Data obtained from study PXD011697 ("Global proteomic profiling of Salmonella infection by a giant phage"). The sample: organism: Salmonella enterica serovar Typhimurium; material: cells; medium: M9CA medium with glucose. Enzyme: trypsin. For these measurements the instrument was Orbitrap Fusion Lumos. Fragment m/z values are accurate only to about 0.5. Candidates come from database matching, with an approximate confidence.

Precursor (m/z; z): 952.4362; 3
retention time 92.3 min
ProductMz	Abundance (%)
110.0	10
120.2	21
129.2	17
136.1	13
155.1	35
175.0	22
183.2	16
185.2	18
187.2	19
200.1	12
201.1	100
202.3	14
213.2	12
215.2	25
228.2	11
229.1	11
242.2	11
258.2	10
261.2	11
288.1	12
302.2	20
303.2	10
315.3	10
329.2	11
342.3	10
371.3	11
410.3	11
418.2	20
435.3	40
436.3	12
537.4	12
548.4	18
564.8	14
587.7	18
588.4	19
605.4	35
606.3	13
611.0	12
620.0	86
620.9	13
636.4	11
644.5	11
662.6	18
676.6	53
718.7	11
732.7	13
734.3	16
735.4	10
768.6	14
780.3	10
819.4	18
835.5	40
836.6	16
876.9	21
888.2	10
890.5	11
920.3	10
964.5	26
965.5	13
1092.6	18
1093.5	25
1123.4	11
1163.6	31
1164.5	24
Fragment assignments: 175.0 y1 +R; 435.3 y3 +PY; 548.4 y4 +L; 605.4 y5 +G; 835.5 y7 +TE; 964.5 y8 +E; 1092.6 y9 +Q; 1163.6 y10 +A; 676.6 b11(2+); 201.1 a2; 418.2 y3-NH3 or y7(2+); 110.0 Imm-H; 120.2 Imm-F; 136.1 Imm-Y; 436.3 y3 isotope; 606.3 y5 isotope; 836.6 y7 isotope; 965.5 y8 isotope; 1164.5 y10 isotope
Peptide: DIPGFC(cam)TFM(ox)EHDLLAQETEGLPYR - 90%
Elemental formula: C126H187N31O41S2
Bond coverage: 9 of 23
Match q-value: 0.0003
Precursor neutral mass: 2854.287 Da
Order not shown by the fragments: D1-H11, D12-L14, T18-E19, P22-Y23